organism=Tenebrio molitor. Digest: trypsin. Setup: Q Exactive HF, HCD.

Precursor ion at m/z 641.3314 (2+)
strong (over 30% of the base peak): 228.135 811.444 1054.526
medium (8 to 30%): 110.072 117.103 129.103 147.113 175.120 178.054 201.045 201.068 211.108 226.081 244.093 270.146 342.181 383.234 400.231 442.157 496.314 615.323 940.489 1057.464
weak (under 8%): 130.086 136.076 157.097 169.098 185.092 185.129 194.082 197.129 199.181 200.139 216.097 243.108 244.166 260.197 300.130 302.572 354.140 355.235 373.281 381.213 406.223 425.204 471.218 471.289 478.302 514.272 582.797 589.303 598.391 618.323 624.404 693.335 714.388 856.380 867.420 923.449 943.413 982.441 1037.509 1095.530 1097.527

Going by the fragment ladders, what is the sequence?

With a charge of 2+, the precursor at m/z 641.3314 amounts to 1280.648 Da as a neutral molecule.

The y series goes from the C-terminus, and its starting value is water plus a proton (19.018):
y1 175.120: +156.102 = R
y3 400.231: +225.111 = a gap that could be P + Q
y4 514.272: +114.041 = N
y5 615.323: +101.051 = T
y6 714.388: +99.065 = V
y7 811.444: +97.056 = P
y8 940.489: +129.045 = E
y9 1054.526: +114.037 = N
Last y ion to MH+: 227.13 = a gap that could be A + R, or L/I + N, or Q + V

b ions, from the N-terminus, starting at a proton (1.007):
b2 228.135: +227.128 = a gap that could be A + R, or L/I + N, or Q + V
b3 342.181: +114.046 = N
b4 471.218: +129.037 = E

Reading, N- to C-terminus: (227.128 Da)NEPVTN(225.111 Da)R (unresolved stretches are given as masses).

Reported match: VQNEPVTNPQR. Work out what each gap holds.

VQ weighs 227.127, for the gap of 227.128.
PQ weighs 225.111, for the gap of 225.111.
The whole peptide comes to 1280.647 Da, against 1280.648 measured.

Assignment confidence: confident
Peaks accounted for:
| m/z | ion |
|---|---|
| 175.120 | y1 |
| 400.231 | y3 |
| 514.272 | y4 |
| 615.323 | y5 |
| 714.388 | y6 |
| 811.444 | y7 |
| 406.223 | y7^2+ |
| 940.489 | y8 |
| 1054.526 | y9 |
| 228.135 | b2 |
| 342.181 | b3 |
| 471.218 | b4 |
| 923.449 | y8-NH3 |
| 1037.509 | y9-NH3 |
| 582.797 | y10-H2O^2+ |
| 211.108 | b2-NH3 |
| 200.139 | a2 |
| 197.129 | int PV |
| 216.097 | int TN |
| 226.081 | int NE-H2O |
| 243.108 | int QN |
| 244.093 | int NE |